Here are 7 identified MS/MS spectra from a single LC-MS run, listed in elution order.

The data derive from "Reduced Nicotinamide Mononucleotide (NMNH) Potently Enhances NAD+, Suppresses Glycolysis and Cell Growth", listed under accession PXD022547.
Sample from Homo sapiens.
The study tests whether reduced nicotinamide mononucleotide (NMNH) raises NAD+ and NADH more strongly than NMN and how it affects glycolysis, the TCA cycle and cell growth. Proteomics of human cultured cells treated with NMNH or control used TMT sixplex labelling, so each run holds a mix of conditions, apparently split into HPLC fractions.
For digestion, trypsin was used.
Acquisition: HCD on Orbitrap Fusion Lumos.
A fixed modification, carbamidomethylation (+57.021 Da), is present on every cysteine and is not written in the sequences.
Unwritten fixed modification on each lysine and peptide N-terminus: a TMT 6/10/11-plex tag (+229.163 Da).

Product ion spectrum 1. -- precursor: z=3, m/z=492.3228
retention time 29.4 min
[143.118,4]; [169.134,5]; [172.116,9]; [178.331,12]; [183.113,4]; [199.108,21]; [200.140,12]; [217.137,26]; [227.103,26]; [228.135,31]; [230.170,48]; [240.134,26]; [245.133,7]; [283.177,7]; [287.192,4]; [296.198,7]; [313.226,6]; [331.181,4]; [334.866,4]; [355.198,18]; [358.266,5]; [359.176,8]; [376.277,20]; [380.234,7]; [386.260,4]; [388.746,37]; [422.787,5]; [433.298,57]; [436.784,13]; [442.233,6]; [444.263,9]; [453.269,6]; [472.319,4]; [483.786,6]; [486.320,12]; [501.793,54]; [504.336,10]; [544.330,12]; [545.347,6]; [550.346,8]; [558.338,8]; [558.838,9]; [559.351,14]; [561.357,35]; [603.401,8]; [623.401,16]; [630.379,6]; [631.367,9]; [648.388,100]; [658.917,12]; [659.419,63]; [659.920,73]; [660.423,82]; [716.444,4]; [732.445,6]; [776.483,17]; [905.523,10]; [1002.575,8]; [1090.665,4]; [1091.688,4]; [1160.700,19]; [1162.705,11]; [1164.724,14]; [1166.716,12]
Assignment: GVKEVQK (highly likely, 90%)
Modified residues: only the fixed ones | Order not shown by the fragments: none
Matched peaks: 376.28 y1 +K, 504.34 y2 +Q, 603.40 y3 +V, 732.45 y4 +E, 545.35 y5++ +K, 287.19 b1 +G, 386.26 b2 +V, 436.78 b4++ +KE, 486.32 b5++ +V, 550.35 b6++ +Q, 358.27 a2, 230.17 cleaved tag

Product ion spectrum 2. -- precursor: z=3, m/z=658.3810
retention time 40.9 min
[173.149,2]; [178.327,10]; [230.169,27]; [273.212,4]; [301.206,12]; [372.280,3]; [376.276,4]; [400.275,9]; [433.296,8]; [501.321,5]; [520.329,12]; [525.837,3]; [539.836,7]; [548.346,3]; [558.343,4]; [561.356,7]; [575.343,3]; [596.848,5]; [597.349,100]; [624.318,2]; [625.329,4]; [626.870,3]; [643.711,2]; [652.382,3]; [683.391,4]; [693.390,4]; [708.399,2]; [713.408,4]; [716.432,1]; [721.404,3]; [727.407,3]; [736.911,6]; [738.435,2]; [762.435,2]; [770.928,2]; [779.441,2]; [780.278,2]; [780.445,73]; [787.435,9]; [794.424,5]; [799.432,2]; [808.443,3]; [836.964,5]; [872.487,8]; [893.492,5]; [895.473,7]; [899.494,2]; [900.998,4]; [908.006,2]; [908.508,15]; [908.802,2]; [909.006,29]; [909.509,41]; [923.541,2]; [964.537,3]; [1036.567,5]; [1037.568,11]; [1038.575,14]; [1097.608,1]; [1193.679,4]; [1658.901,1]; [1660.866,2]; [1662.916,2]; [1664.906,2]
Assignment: AVTGYKDPYSGK (almost certain, 99%)
Modified residues: only the fixed ones | Order not shown by the fragments: none
Matched peaks: 376.28 y1 +K, 433.30 y2 +G, 520.33 y3 +S, 683.39 y4 +Y, 780.45 y5 +P, 895.47 y6 +D, 626.87 y7++ +K, 708.40 y8++ +Y, 736.91 y9++ +G, 787.44 y10++ +T, 836.96 y11++ +V, 301.21 b1 +A, 400.28 b2 +V, 501.32 b3 +T, 558.34 b4 +G, 721.40 b5 +Y, 539.84 b6++ +K, 1193.68 b7 +D, 597.35 b7++, 727.41 b9++ +PY, 770.93 b10++ +S, 799.43 b11++ +G, 762.44 y5-H2O, 273.21 a1, 372.28 a2, 652.38 precursor-H2O+++, 230.17 cleaved tag

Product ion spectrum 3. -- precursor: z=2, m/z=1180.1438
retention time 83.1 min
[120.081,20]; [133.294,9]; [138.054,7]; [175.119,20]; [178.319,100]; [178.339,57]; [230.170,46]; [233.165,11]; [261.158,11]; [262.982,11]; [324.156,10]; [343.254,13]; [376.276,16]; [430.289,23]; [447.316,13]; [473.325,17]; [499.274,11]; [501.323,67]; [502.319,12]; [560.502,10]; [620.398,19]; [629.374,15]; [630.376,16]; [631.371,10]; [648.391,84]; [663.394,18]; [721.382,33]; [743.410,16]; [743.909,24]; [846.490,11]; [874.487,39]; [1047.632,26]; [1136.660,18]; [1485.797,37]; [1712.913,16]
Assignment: LSAFPEPPEDGTLLSEAK (almost certain, 99%)
Modified residues: only the fixed ones | Order not shown by the fragments: P5-E6, P7-D10, G11-L14, S15-E16
Matched peaks: 376.28 y1 +K, 447.32 y2 +A, 663.39 y4 +SE, 1047.63 y8, 1485.80 y12, 743.41 y12++, 343.25 b1 +L, 430.29 b2 +S, 501.32 b3 +A, 648.39 b4 +F, 874.49 b6 +PE, 630.38 b4-H2O, 473.33 a3, 620.40 a4, 846.49 a6, 324.16 internal PEP, 120.08 immonium F, 230.17 cleaved tag, 743.91 y12++ iso1

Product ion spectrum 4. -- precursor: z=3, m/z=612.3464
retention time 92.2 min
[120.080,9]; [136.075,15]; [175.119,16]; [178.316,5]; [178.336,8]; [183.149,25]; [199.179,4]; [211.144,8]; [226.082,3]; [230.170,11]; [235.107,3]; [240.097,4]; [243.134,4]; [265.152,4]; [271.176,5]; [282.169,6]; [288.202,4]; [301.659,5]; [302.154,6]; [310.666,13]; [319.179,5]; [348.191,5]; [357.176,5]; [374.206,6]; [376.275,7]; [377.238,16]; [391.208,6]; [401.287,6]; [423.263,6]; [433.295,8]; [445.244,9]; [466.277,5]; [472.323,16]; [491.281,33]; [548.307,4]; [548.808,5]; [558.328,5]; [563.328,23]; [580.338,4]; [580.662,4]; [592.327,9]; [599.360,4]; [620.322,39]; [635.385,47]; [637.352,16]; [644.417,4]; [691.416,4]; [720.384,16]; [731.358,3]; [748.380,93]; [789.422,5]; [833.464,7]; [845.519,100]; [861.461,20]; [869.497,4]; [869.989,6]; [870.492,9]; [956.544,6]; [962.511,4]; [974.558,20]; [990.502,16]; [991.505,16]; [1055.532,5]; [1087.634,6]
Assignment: FNEQIEPIYALLR (almost certain, 99%)
Modified residues: only the fixed ones | Order not shown by the fragments: P7-I8
Matched peaks: 175.12 y1 +R, 288.20 y2 +L, 401.29 y3 +L, 472.32 y4 +A, 635.39 y5 +Y, 845.52 y7 +PI, 423.26 y7++, 974.56 y8 +E, 1087.63 y9 +I, 377.24 b1 +F, 491.28 b2 +N, 620.32 b3 +E, 748.38 b4 +Q, 861.46 b5 +I, 990.50 b6 +E, 271.18 y2-NH3, 956.54 y8-H2O, 731.36 b4-NH3, 592.33 a3, 720.38 a4, 833.46 a5, 962.51 a6, 183.15 internal PI-CO, 211.14 internal PI, 235.11 internal YA, 243.13 internal IE, 348.19 internal IYA, 374.21 internal PIY, 445.24 internal PIYA, 558.33 internal PIYAL, 120.08 immonium F, 136.08 immonium Y, 230.17 cleaved tag, 991.51 b6 iso1

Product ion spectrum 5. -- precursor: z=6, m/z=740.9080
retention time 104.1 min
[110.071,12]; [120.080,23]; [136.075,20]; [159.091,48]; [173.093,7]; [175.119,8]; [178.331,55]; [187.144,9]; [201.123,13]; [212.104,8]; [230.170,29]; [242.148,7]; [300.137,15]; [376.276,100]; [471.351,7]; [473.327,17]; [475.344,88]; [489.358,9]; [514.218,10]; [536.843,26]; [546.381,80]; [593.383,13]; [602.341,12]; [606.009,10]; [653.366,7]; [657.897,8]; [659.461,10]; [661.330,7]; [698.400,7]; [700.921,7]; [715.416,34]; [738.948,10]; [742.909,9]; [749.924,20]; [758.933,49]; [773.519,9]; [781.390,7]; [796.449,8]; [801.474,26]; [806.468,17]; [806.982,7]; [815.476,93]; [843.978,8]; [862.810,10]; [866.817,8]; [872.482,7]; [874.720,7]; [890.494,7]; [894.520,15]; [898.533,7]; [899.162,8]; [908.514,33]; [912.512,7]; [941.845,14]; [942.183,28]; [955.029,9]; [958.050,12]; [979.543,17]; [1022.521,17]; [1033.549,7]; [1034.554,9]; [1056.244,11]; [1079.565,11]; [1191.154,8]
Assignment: LGSDIKLEDSLWVSLTDQHVQLPMAMTAENLAVK (almost certain, 99%)
Modified residues: only the fixed ones | Order not shown by the fragments: L1-I5, E8-S10, S14-V20, P23-N30
Matched peaks: 376.28 y1 +K, 475.34 y2 +V, 546.38 y3 +A, 659.46 y4 +L, 715.42 b5, 536.84 b6++ +K, 593.38 b7++ +L, 758.93 b10++ +EDS, 815.48 b11++ +L, 908.51 b12++ +W, 958.05 b13++ +V, 899.16 b20+++, 941.85 b21+++ +Q, 979.54 b22+++ +L, 749.92 b10-H2O++, 806.47 b11-H2O++, 173.09 internal TA, 201.12 internal SL, 242.15 internal QL, 300.14 internal PMA, 471.35 internal IK, 110.07 immonium H, 159.09 immonium W, 230.17 cleaved tag, 942.18 b21+++ iso1

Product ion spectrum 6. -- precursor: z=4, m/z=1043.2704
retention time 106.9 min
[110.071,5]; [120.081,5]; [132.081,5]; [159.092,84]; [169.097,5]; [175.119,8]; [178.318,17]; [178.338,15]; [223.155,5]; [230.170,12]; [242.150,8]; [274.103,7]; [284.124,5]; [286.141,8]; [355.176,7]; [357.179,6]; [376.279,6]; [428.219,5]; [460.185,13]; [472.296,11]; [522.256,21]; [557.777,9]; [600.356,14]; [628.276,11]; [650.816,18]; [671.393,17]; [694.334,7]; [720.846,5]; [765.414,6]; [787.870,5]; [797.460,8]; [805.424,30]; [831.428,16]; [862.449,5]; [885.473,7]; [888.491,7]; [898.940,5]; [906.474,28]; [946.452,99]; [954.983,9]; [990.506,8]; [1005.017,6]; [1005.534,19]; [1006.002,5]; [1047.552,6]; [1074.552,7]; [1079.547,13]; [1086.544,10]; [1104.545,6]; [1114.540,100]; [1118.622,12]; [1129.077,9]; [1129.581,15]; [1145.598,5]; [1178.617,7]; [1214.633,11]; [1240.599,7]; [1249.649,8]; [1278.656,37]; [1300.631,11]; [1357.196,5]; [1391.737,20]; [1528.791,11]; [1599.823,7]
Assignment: IEQACDPAWSADVAAVVMQEGLAHICLVTPSMTLTR (almost certain, 99%)
Modified residues: only the fixed ones | Order not shown by the fragments: I1-E2, P7-A8, S10-V13, M18-E20, G21-L22, P30-T35
Matched peaks: 175.12 y1 +R, 805.42 y7, 906.47 y8 +T, 1005.53 y9 +V, 1118.62 y10 +L, 1278.66 y11 +C, 1391.74 y12 +I, 1528.79 y13 +H, 1599.82 y14 +A, 885.47 y16++ +GL, 1079.55 y19++ +MQE, 1129.08 y20++ +V, 1178.62 y21++ +V, 1249.65 y23++ +AA, 472.30 b2 +IE, 600.36 b3 +Q, 671.39 b4 +A, 831.43 b5 +C, 946.45 b6 +D, 1114.54 b8 +PA, 1300.63 b9 +W, 1005.02 y18-H2O++, 1086.54 a8, 169.10 internal PA, 242.15 internal VAA, 274.10 internal SAD, 284.12 internal DPA, 286.14 internal ADV, 355.18 internal PAW, 357.18 internal ADVA, 460.19 internal WSAD, 628.28 internal PAWSAD, 110.07 immonium H, 159.09 immonium W, 230.17 cleaved tag, 1129.58 y20++ iso1

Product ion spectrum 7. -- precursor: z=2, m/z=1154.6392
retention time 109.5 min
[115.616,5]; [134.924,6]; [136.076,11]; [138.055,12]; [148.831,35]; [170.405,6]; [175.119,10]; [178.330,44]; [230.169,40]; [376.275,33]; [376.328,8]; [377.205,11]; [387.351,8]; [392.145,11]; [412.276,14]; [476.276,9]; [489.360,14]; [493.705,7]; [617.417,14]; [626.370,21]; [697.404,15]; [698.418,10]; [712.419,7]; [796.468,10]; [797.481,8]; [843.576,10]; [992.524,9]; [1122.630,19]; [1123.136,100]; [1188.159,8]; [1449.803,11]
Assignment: M[Oxidation]VVDAVMMLDDLLQLK (highly likely, 90%)
Modified residues: oxidation on M1 | Order not shown by the fragments: V3-L13
Matched peaks: 376.28 y1 +K, 489.36 y2 +L, 617.42 y3 +Q, 377.21 b1 +M[Oxidation], 476.28 b2 +V, 412.28 b2-CH4SO, 626.37 b4-CH4SO, 697.40 b5-CH4SO, 230.17 cleaved tag